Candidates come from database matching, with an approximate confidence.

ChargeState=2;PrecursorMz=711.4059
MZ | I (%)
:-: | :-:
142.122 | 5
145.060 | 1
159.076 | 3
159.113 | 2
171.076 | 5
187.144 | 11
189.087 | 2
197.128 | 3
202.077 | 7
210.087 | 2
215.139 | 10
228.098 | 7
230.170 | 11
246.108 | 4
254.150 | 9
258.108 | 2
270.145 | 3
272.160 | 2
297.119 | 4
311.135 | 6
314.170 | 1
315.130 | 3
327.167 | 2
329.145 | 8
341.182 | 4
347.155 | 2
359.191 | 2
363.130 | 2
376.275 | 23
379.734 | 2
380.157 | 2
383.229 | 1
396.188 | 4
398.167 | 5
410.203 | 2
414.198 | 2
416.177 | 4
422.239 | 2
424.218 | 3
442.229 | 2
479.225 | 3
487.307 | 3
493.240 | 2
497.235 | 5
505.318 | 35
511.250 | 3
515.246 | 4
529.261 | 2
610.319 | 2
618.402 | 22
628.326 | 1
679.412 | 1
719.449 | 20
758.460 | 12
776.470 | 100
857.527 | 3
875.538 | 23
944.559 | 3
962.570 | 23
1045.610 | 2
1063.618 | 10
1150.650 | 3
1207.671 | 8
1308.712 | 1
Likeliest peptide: ITGSTSVGTIEK(+229.16) - very strong, 99%
Elemental formula: C58[13C]4H109N14[15N]O22; Calculated mass: 1420.7976 Da; Mass error: -0.3 ppm; Bond coverage: 11 of 11; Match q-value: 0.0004; Neutral mass: 1420.797 Da
Fragment matches: 376.275 y1 +K(+229.16), 505.318 y2 +E, 618.402 y3 +I, 719.449 y4 +T, 776.470 y5 +G, 875.538 y6 +V, 962.570 y7 +S, 1063.618 y8 +T, 1150.650 y9 +S, 1207.671 y10 +G, 1308.712 y11 +T, 215.139 b2 +IT, 272.160 b3 +G, 359.191 b4 +S, 487.307 y2-H2O, 758.460 y5-H2O, 857.527 y6-H2O, 944.559 y7-H2O, 1045.610 y8-H2O, 197.128 b2-H2O, 254.150 b3-H2O, 341.182 b4-H2O, 442.229 b5-H2O, 529.261 b6-H2O, 628.326 b7-H2O, 187.144 a2, 145.060 int(GS), 159.076 int(TG), 171.076 int(ST-H2O), 189.087 int(ST), 228.098 int(TGS-H2O), 246.108 int(TGS), 347.155 int(TGST), 230.170 tag ion

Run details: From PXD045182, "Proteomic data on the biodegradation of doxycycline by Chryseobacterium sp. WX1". Source species: Chryseobacterium sp. P567. Recorded for this sample: strain: WX1; material: cells; time: 24 h; medium: doxycycline degradation medium. Proteins were subjected to digestion with trypsin. Spectra were recorded on Orbitrap Exploris 480 using HCD fragmentation.